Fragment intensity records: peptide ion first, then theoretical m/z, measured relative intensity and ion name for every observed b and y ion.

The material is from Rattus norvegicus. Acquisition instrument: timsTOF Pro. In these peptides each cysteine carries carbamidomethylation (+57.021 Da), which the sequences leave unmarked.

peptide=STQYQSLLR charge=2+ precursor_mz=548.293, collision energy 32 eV
• 480.209 — 49 (b4)
• 488.319 — 79 (y4)
• 616.378 — 54 (y5)
• 779.441 — 100 (y6)
• 907.500 — 46 (y7)

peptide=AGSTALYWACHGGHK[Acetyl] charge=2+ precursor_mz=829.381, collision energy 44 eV
• 317.146 — 47 (b4)
• 383.204 — 24 (y3)
• 388.183 — 100 (b5)
• 440.225 — 59 (y4)
• 501.267 — 59 (b6)
• 577.284 — 70 (y5)
• 664.330 — 34 (b7)
• 737.315 — 75 (y6)
• 808.352 — 81 (y7)
• 850.409 — 50 (b8)
• 921.446 — 45 (b9)
• 994.431 — 26 (y8)
• 1157.495 — 62 (y9)
• 1270.579 — 52 (y10)
• 1332.579 — 39 (b13)
• 1341.616 — 48 (y11)

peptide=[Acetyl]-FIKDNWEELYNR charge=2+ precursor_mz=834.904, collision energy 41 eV
• 289.162 — 87 (y2)
• 431.265 — 100 (b3)
• 452.225 — 65 (y3)
• 546.292 — 27 (b4)
• 565.309 — 35 (y4)
• 660.335 — 22 (b5)
• 694.352 — 61 (y5)
• 823.394 — 92 (y6)
• 846.414 — 23 (b6)
• 975.457 — 29 (b7)
• 1009.474 — 41 (y7)
• 1104.500 — 33 (b8)
• 1123.517 — 27 (y8)
• 1217.584 — 27 (b9)
• 1238.544 — 46 (y9)

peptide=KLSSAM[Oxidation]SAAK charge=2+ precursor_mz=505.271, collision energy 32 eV
• 289.187 — 33 (y3)
• 329.218 — 38 (b3)
• 376.219 — 36 (y4)
• 416.250 — 30 (b4)
• 487.287 — 38 (b5)
• 523.254 — 24 (y5)
• 594.292 — 19 (y6)
• 634.323 — 20 (b6)
• 681.324 — 15 (y7)
• 721.355 — 10 (b7)
• 768.356 — 100 (y8)
• 792.392 — 18 (b8)
• 863.429 — 33 (b9)
• 881.440 — 13 (y9)

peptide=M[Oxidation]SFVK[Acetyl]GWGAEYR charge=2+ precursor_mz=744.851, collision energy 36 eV
• 235.075 — 32 (b2)
• 338.182 — 34 (y2)
• 382.143 — 40 (b3)
• 467.225 — 11 (y3)
• 481.212 — 38 (b4)
• 538.262 — 12 (y4)
• 595.283 — 28 (y5)
• 651.317 — 36 (b5)
• 708.339 — 8 (b6)
• 781.363 — 26 (y6)
• 838.384 — 100 (y7)
• 894.418 — 10 (b7)
• 951.439 — 17 (b8)
• 1008.490 — 50 (y8)
• 1107.558 — 24 (y9)
• 1254.627 — 8 (y10)
• 1341.659 — 23 (y11)

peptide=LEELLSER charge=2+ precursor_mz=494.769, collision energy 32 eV
• 243.134 — 25 (b2)
• 372.177 — 18 (b3)
• 391.194 — 8 (y3)
• 485.261 — 17 (b4)
• 504.278 — 64 (y4)
• 617.362 — 17 (y5)
• 685.377 — 3 (b6)
• 746.404 — 100 (y6)
• 875.447 — 11 (y7)